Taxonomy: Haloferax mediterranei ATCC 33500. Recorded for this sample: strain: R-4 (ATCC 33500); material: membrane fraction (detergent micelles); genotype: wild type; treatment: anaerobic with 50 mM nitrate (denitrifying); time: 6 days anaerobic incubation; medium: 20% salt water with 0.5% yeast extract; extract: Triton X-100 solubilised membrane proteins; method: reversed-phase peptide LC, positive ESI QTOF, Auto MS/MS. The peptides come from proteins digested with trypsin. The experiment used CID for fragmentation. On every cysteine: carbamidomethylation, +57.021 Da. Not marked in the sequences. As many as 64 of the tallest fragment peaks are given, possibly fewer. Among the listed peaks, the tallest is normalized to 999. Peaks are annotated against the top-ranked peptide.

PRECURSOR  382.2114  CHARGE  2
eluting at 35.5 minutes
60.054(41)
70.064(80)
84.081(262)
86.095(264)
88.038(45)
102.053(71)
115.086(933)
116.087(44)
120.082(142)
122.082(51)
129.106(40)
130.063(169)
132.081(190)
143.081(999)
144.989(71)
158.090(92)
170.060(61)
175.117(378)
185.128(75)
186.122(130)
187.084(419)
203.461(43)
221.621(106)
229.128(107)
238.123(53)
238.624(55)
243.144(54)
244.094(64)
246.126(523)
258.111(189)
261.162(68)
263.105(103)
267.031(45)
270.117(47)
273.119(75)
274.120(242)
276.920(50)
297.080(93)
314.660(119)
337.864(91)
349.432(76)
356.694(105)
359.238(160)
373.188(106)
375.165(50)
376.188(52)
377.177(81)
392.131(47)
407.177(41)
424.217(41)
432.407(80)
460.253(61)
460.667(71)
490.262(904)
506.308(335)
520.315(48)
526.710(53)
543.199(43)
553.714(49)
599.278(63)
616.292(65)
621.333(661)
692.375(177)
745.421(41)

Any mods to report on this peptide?
No reportable modification.

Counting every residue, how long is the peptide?
The peptide is 7 residues long.

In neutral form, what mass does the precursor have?
Multiplying (m/z − 1.00728) by 2 gives a neutral mass of 762.408 Da.

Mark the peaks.
175.117  y1 +R
359.238  y3 +LA
506.308  y4 +F
621.333  y5 +D
692.375  y6 +A
143.081  b2 +AA
258.111  b3 +D
158.090  y1-NH3
229.128  y2-NH3
115.086  a2
185.128  internal-LA
376.188  internal-DFL
86.095  immonium L/I
88.038  immonium D
120.082  immonium F
116.087  a2 M+1

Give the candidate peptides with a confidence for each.
AADFLAR [very strong, 99%]

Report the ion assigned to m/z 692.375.
The annotation at m/z 692.375 is y6, which stands for the last 6 residues (ADFLAR), charge 1+.